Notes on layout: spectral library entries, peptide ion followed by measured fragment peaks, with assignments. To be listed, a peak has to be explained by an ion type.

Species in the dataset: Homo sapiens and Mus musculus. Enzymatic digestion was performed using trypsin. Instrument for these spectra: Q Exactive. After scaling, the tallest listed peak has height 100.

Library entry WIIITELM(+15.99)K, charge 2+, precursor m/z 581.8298
129.102: 22 y1-H2O
130.086: 9 y1-NH3
147.112: 14 y1
159.091: 44 imm(W)
272.175: 100 a2
294.147: 12 y2
300.170: 29 b2
407.228: 8 y3
573.319: 12 parent-NH3(2+)
637.323: 18 y5
686.407: 11 y6-CH4SO
750.401: 13 y6
799.488: 26 y7-CH4SO
863.489: 29 y7
Chance of being right: 99%